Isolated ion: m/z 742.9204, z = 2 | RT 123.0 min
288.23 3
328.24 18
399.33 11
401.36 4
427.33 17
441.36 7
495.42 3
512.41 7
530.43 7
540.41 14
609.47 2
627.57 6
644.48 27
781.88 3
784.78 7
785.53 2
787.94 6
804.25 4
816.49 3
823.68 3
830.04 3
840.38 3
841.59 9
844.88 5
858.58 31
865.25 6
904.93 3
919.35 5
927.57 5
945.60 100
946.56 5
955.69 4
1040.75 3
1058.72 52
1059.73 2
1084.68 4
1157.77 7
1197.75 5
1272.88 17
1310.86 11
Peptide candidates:
1) LVDVISDVNELIR (prob. 99%)
Mods: none; Precursor mass error: +1.1 ppm; Intensity explained: 85%; Backbone bonds with an ion: 10 of 12; Protein: Elongation factor 2 (fusA, A0A558GC71); Protein positions: 168-180; Taxon: Haloferax volcanii
Peak identities: 288.23 is y2, 401.36 is y3, 530.43 is y4, 644.48 is y5, 858.58 is y7, 945.60 is y8, 1058.72 is y9, 1157.77 is y10, 1272.88 is y11, 328.24 is b3, 427.33 is b4, 540.41 is b5, 627.57 is b6, 841.59 is b8, 955.69 is b9, 1084.68 is b10, 1197.75 is b11, 1310.86 is b12, 927.57 is y8-H2O, 1040.75 is y9-H2O, 609.47 is b6-H2O, 823.68 is b8-H2O, 399.33 is a4, 946.56 is y8 isotope, 1059.73 is y9 isotope

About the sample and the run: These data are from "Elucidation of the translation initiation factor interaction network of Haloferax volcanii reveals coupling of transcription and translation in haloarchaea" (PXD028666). Sample species: Haloferax volcanii. The proteins were cleaved with trypsin. Fragmentation was carried out by CID, with LTQ Orbitrap Velos as the instrument. Fragments were measured at unit resolution, so match them within 0.5 m/z.